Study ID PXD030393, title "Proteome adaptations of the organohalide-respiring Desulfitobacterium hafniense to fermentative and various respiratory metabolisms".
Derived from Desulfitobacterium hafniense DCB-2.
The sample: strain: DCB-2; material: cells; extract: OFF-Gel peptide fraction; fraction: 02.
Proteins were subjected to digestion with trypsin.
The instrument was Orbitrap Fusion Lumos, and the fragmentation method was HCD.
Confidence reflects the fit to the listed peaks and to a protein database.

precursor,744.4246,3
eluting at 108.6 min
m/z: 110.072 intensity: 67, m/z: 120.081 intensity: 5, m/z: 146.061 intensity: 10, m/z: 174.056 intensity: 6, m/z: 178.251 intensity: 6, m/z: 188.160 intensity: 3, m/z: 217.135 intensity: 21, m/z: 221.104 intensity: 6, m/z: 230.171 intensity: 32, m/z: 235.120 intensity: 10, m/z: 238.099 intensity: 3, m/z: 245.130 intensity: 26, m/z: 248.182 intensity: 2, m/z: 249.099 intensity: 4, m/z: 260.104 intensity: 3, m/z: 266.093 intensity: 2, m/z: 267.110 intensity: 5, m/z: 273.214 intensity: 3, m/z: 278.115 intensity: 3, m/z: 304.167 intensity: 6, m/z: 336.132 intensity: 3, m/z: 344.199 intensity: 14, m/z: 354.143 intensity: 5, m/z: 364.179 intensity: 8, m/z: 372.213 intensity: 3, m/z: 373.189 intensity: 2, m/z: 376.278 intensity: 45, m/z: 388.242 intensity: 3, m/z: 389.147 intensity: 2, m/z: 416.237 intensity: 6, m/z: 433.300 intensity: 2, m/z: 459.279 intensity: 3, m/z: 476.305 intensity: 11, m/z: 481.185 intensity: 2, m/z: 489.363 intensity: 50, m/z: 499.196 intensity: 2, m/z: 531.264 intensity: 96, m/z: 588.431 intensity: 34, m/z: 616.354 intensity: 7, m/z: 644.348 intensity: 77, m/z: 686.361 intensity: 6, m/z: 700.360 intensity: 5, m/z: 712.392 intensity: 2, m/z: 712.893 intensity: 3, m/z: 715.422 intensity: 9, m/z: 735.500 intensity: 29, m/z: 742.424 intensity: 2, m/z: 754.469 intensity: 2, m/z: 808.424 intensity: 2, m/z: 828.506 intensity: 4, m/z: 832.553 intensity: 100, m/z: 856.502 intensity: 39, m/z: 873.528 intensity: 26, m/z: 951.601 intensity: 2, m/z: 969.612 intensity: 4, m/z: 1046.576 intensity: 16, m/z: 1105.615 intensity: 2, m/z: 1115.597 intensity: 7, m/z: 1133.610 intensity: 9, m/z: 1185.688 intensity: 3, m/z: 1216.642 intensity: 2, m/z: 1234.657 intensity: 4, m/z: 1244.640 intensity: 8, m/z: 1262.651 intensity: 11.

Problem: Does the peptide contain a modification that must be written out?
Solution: Yes, report a TMT 6/10/11-plex tag on the N-terminus, oxidation to kynurenine on W7 and a TMT 6/10/11-plex tag on K15.

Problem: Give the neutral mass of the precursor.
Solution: 2230.252 Da. Working: subtract the proton mass 1.00728 from the m/z, then multiply by 3.

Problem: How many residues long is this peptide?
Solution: 15 residues in total.

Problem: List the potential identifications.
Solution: {"(+229.16)-DADIVIW(+3.99)SEHPFVLK(+229.16)": "good, 90%"}

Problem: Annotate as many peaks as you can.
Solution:
832.553,y5
531.264,b3
644.348,b4
110.072,immonium H
489.363,y2
376.278,y1
856.502,b6
588.431,y3
230.171,tag ion
735.500,y4
245.130,PF internal
217.135,PF-CO internal
1046.576,b7
344.199,PFV internal
1262.651,b9
235.120,HP internal
1133.610,b8
1244.640,b9-H2O
616.354,a4
1115.597,b8-H2O
416.237,b2
304.167,IW(+3.99) internal
700.360,b10^2+
267.110,EH internal
354.143,SEH internal
120.081,immonium F
249.099,EH-H2O internal
828.506,a6
969.612,y6
1234.657,a9
1185.688,y8
336.132,SEH-H2O internal
278.115,W(+3.99)S internal
260.104,W(+3.99)S-H2O internal
388.242,a2
1105.615,a8